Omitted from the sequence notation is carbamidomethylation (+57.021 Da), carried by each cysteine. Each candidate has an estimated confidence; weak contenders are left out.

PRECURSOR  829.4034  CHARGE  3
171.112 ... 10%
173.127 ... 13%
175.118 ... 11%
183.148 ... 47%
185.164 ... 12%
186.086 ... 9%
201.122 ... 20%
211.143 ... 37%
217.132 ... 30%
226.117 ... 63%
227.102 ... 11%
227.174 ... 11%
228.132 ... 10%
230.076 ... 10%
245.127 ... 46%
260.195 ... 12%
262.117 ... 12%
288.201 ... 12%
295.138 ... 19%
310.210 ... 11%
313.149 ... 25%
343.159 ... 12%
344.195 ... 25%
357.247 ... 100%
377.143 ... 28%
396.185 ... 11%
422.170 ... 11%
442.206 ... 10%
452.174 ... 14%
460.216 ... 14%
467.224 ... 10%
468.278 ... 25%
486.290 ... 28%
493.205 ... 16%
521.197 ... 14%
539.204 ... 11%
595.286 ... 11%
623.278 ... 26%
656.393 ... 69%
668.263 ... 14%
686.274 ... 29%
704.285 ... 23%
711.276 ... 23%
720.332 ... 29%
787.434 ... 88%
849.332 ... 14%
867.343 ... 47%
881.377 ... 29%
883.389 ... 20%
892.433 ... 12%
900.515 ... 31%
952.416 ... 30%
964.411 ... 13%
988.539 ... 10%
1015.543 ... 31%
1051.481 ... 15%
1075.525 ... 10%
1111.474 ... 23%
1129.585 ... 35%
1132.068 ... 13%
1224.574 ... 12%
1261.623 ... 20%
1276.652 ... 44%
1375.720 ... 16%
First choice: EDPQSFYPFVFNDIMGLEPIK [secure]
PTMs: none
Elemental formula: C117H168N24O34S
Monoisotopic mass: 2485.1875 Da
Mass error: +0.3 ppm
Bonds covered: 12 of 20
Neutral mass: 2485.188 Da
Stretches of unproven order: E1-F6, P8-F9, G16-L17, I20-K21
Fragment annotation: internal GL at 171.112; internal PI-CO at 183.148; internal PI at 211.143; internal PF-CO at 217.132; internal PQ at 226.117; internal EP at 227.102; internal ND at 230.076; internal PF at 245.127; y2 at 260.195; internal FN at 262.117; internal PQS-H2O at 295.138; internal PQS at 313.149; internal NDI at 343.159; internal PFV at 344.195; y3 at 357.247; internal FND at 377.143; b4-H2O at 452.174; internal PQSF at 460.216; y4-H2O at 468.278; y4 at 486.290; b5-H2O at 539.204; internal PQSFY at 623.278; y6 at 656.393; b6-H2O at 686.274; b6 at 704.285; internal PQSFYP at 720.332; y7 at 787.434; b7-H2O at 849.332; b7 at 867.343; y8 at 900.515; y9 at 1015.543; b9 at 1111.474; y10 at 1129.585; y11 at 1276.652; y12 at 1375.720

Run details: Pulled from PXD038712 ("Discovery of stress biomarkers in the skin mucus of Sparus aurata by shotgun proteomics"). Species of origin: Sparus aurata. The sample: material: skin mucus; treatment: hypoxia. Proteins were proteolysed with trypsin. Note that the instrument was Q Exactive.